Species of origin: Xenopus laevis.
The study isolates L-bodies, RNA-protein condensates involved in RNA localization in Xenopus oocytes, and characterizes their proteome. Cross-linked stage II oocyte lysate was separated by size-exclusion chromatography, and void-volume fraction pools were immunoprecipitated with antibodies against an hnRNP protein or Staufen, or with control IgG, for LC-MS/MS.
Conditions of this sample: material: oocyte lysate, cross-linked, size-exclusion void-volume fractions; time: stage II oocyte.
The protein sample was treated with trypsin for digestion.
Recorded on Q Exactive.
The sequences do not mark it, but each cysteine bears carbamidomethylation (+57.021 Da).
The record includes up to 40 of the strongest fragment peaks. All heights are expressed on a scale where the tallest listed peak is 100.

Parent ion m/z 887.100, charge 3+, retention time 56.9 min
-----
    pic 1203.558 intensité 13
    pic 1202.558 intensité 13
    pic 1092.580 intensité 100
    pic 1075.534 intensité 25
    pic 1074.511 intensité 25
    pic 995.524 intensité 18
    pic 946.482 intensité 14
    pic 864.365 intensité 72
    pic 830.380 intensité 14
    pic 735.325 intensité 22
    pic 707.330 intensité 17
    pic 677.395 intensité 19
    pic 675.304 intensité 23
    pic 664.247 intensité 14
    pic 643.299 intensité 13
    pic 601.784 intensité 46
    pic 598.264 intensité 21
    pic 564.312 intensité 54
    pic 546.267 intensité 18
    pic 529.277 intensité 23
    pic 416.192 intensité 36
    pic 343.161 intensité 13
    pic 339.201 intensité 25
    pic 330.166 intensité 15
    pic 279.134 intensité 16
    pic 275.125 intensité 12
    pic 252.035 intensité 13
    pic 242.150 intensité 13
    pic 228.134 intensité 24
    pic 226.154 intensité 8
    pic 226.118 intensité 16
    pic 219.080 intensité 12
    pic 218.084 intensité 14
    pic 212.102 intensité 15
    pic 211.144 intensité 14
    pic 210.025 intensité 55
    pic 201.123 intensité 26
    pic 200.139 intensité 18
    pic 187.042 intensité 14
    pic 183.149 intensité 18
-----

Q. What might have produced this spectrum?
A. SIEMHHEPLQM[+15.9949]AFPGFNIGFNVK
Assignment confidence: confident, 99%

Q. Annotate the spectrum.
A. 1092.58 -> y10, 864.37 -> b7, 564.31 -> y5, 601.78 -> b10++, 416.19 -> int PGFN, 201.12 -> b2, 339.20 -> y6++, 1074.51 -> b9, 228.13 -> int NI, 675.30 -> b11++, 529.28 -> int PGFNI, 735.33 -> b6, 598.26 -> b5, 677.40 -> y6, 200.14 -> int NI-CO, 995.52 -> y9, 183.15 -> int PL-CO, 707.33 -> a6, 330.17 -> b3, 211.14 -> int PL, 242.15 -> int LQ, 1203.56 -> b10 iso1, 1202.56 -> b10, 219.08 -> int M[+15.9949]A, 275.13 -> int HH

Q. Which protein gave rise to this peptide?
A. Elongation factor 1-alpha (P17506), residues 294 to 316 (not unique: other genes encoding it, 1).

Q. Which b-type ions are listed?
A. b2, b3, b5, b6, b7, b9, b10 and b11.

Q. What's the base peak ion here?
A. m/z 1092.580 = y10; the last 10 residues (PGFNIGFNVK), charge 1+.

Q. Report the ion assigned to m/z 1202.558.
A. m/z 1202.558 is assigned as b10, that is, the first 10 residues (SIEMHHEPLQ), charge 1+.